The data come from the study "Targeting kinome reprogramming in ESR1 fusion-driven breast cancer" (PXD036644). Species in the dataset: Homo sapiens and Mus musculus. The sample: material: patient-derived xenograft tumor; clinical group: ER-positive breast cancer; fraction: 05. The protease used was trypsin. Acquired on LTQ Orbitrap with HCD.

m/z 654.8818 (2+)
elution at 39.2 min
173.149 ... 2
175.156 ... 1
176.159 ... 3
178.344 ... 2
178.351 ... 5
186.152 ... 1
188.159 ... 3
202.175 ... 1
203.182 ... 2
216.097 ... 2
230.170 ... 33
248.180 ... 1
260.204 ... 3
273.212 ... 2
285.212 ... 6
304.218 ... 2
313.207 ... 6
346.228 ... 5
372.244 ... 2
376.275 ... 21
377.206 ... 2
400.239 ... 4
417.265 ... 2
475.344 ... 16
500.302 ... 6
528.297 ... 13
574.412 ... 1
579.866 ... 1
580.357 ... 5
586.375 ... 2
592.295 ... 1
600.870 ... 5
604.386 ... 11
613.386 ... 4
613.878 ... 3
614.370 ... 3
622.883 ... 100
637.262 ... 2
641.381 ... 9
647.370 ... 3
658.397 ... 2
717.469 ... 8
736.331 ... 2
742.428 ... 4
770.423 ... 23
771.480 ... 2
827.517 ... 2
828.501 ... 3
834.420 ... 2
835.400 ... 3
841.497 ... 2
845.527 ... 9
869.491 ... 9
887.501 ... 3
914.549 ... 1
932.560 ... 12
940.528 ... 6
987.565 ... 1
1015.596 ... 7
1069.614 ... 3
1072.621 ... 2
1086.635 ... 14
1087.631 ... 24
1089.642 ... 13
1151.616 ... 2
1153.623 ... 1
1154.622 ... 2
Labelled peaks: 230.170 is intact tag; 376.275 is y1; 377.206 is b1; 400.239 is b2-CH4SO; 475.344 is y2; 528.297 is b3-CH4SO; 586.375 is y3-H2O; 592.295 is b3; 604.386 is y3; 622.883 is parent-CH4SO(2+); 641.381 is b4-CH4SO; 717.469 is y4; 770.423 is b5-CH4SO; 827.517 is y5-H2O; 828.501 is y5-NH3; 834.420 is b5; 845.527 is y5; 869.491 is b6-CH4SO; 914.549 is y6-H2O; 932.560 is y6
Best candidate: (tmt)-M(ox)SQLEVK(tmt)
How sure: 0.99
Next best: n/a
Chemical formula: C51[13C]8H103N11[15N]2O17S
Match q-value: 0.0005
Order not fixed by the main ion series: none